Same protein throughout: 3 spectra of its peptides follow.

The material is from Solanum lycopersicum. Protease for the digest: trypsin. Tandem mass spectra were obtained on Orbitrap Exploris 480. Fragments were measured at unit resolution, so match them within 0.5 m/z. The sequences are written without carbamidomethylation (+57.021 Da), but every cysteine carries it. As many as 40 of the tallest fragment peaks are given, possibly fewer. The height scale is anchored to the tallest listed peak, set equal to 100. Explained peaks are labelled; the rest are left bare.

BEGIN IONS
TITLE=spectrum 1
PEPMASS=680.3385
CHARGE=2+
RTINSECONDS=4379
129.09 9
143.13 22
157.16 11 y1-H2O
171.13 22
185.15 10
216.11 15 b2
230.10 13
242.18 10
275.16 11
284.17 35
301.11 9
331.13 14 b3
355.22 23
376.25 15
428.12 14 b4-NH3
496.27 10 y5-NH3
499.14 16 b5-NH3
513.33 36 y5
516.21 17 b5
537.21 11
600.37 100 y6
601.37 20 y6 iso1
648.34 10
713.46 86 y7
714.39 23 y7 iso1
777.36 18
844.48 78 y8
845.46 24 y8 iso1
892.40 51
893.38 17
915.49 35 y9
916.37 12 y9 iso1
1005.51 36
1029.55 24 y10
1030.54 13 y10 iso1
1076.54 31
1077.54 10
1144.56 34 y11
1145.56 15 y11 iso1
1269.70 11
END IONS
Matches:
- TNDNAMISPLAGR, probability 99%

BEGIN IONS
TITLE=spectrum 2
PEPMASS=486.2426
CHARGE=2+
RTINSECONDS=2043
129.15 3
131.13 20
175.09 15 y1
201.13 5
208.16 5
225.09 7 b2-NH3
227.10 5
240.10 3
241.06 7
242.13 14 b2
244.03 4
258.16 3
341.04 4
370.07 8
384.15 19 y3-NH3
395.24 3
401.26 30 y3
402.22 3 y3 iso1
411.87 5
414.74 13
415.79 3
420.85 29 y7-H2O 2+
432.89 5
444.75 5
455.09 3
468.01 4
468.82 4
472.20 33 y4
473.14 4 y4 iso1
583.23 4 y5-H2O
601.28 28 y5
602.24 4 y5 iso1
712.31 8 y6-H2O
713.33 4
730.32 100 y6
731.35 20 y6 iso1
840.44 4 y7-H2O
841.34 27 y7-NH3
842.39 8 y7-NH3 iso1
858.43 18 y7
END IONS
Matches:
- IQEEAPER, probability 99%

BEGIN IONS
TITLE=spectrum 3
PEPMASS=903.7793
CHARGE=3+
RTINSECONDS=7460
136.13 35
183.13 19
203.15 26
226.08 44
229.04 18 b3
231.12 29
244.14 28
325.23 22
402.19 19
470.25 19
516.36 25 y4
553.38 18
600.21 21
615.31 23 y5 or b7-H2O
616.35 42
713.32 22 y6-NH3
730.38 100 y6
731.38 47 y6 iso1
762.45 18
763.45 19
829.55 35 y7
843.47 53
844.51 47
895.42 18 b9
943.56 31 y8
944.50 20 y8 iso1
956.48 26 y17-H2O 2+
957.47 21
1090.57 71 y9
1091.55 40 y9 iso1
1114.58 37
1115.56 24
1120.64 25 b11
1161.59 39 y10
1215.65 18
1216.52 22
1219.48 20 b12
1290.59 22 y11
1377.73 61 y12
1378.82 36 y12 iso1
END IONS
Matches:
- GGNM(+15.99)LSGFDPQVLSEAFNVDVEVIR, probability 99%

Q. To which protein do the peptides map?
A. Uncharacterized protein (A0A3Q7FEY7).

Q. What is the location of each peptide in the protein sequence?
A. GGNMLSGFDPQVLSEAFNVDVEVIR (1207-1231), IQEEAPER (1233-1240), TNDNAMISPLAGR (1356-1368).

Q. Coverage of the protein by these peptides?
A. Residues covered: 46; residues in the protein: 1415; coverage: 3%.